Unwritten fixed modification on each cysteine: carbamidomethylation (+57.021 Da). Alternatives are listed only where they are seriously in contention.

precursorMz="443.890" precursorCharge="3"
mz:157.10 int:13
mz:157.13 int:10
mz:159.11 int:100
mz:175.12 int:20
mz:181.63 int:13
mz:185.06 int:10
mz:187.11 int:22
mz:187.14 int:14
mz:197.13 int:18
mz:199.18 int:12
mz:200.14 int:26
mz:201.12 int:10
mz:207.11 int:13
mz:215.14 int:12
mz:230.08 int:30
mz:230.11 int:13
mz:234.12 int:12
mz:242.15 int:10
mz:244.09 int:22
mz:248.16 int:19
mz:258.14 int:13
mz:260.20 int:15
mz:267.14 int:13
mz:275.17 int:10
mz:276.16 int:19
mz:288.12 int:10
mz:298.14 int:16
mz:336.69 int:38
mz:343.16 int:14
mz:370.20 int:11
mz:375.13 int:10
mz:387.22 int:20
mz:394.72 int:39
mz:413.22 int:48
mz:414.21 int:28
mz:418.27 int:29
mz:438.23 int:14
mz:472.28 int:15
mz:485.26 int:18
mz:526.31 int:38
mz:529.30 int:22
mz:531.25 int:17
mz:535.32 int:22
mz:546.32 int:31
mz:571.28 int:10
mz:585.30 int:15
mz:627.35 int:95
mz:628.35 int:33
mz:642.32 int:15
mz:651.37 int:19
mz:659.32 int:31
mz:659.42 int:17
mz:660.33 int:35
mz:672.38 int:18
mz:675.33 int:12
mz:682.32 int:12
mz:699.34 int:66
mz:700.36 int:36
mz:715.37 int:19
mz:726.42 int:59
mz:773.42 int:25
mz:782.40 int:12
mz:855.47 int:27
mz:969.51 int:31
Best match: AGTMNEVTLHTR - very strong, 99%
Mods: none; Elemental formula: C54H92N18O19S; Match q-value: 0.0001; Source protein: Protein PBN1 (PBN1, P25580); Residues: 297-308; Protein's organism: Saccharomyces cerevisiae; Measured neutral mass: 1328.648 Da
Fragment assignments: 627.35 [y(5)]; 726.42 [y(6)]; 413.22 [y(3)]; 526.31 [y(4)]; 969.51 [y(8)]; 855.47 [y(7)]; 175.12 [y(1)]; 276.16 [y(2)]; 485.26 [y(8) 2+]; 343.16 [internal-NEV]; 207.11 [y(3) 2+]; 230.11 [b(3)]; 375.13 [internal-MNE]

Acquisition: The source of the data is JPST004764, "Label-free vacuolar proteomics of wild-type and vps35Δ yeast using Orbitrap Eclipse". The sample was prepared from Saccharomyces cerevisiae. Conditions of this sample: strain: BY4741; material: isolated vacuoles; genotype: vps35 deletion; time: stationary phase. Protease used: trypsin. Fragmentation by HCD; spectra measured on Orbitrap Eclipse.